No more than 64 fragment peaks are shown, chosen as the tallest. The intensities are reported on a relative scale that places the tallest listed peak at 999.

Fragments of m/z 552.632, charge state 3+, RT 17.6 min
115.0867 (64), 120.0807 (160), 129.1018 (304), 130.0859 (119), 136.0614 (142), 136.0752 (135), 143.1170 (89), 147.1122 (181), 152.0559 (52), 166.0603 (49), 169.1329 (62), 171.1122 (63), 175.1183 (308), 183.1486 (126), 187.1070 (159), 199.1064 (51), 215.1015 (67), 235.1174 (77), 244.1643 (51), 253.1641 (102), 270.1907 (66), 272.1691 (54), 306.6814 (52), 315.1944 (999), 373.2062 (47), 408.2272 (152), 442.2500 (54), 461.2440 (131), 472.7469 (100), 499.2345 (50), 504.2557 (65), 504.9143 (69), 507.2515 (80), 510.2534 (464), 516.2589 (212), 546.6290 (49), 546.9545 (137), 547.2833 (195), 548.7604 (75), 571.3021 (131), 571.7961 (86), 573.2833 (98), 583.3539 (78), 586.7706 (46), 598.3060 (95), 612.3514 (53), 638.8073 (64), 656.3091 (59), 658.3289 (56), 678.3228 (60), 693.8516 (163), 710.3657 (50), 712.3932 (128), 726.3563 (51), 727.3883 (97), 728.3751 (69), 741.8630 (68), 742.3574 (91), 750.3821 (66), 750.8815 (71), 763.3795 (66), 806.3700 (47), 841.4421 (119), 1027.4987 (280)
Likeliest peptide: IRALEEEADGLRQR
Estimated probability: 0.99
Mods: none | Monoisotopic mass: 1654.8751 Da | Explained intensity: 42% | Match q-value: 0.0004 | Taxon: Caulobacter vibrioides | Residues the ladder does not order: I1-R2, L4-E5, A8-D9, G10-Q13
What each peak is: y(1) 175.1183 | y(5) 2+ 315.1944 | y(7) 2+ 408.2272 | y(8) 2+ 472.7469 | y(11) 2+ 658.3289 | y(12) 2+ 693.8516 | b(2) 270.1907 | b(5) 583.3539 | b(6) 712.3932 | b(7) 841.4421 | b(9) 1027.4987 | y(3)-NH3 442.2500 | y(5)-NH3 612.3514 | y(5)-NH3 2+ 306.6814 | y(6)-NH3 727.3883 | y(13)-NH3 2+ 763.3795 | b(2)-NH3 253.1641 | precursor-H2O 3+ 546.6290 | precursor-NH3 3+ 546.9545 | GL-CO internal 143.1170 | GL internal 171.1122

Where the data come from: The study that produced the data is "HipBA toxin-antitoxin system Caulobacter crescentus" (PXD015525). The biological material was derived from Caulobacter vibrioides NA1000. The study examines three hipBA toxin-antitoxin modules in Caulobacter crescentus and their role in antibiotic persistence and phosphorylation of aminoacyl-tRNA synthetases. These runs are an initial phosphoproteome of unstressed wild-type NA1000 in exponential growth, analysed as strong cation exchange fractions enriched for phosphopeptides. Conditions of this sample: strain: NA1000; material: cells; genotype: wild type; time: exponential phase; medium: PYE; extract: SCX fraction, IMAC phosphopeptide enrichment. Digested with trypsin. Spectra from Q Exactive, fragmentation method HCD.